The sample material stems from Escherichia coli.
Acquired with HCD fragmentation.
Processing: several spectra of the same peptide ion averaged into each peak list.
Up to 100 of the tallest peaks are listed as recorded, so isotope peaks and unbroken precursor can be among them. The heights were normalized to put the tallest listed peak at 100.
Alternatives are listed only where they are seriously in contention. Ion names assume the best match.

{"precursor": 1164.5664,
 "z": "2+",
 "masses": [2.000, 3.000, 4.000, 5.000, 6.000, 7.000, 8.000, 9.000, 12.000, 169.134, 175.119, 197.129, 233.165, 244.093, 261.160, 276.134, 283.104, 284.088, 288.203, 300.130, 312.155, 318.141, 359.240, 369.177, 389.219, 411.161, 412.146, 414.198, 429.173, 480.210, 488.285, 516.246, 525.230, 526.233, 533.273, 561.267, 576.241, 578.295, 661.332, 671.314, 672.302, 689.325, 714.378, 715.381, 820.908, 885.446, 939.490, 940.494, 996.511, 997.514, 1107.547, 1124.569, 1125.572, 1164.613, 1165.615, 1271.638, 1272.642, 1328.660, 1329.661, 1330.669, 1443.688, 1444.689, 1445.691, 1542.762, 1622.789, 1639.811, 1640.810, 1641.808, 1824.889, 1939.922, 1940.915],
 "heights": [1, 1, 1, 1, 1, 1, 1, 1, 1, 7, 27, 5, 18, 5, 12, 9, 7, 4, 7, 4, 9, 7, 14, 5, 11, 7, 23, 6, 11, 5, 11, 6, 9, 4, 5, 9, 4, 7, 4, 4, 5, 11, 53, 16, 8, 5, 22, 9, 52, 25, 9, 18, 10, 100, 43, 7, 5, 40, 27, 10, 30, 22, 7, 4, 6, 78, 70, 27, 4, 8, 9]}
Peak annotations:
175.12	y_1 +R
288.20	y_2 +I
359.24	y_3 +A
488.29	y_4 +E
714.38	y_6 +PE
939.49	y_8 +PQ
996.51	y_9 +G
1124.57	y_10 +Q
1271.64	y_11 +F
1328.66	y_12 +G
1443.69	y_13 +D
1542.76	y_14 +V
1639.81	y_15 +P
1824.89	y_17 +GQ
1939.92	y_18 +N(+0.98)
261.16	b_2 +LF
389.22	b_3 +Q
561.27	b_5 +N(+0.98)G
689.33	b_6 +Q
885.45	b_8 +PV
1107.55	y_10-NH3
1622.79	y_15-NH3
671.31	b_6-H2O
672.30	b_6-NH3
233.17	a_2
533.27	a_5
661.33	a_6
169.13	int PV-CO
197.13	int PV
244.09	int QN(+0.98)
276.13	int FQ
312.16	int PVD
369.18	int PVDG
429.17	int QN(+0.98)GQ
516.25	int PVDGF
715.38	y_6 13C
940.49	y_8 13C
997.51	y_9 13C
1125.57	y_10 13C
1272.64	y_11 13C
1329.66	y_12 13C
1330.67	y_12 13C2
1444.69	y_13 13C
1445.69	y_13 13C2
1640.81	y_15 13C
1641.81	y_15 13C2
1940.92	y_18 13C
Match: LFQN(+0.98)GQPVDGFQGPQPEEAIR
Conf.: near certain
PTMs: deamidation on N4
Monoisotopic mass: 2327.1182 Da
Cleavages seen: 17 of 20
From protein: Chaperedoxin (cnoX, P77395)
Position in protein: 83-103
Protein's organism: Escherichia coli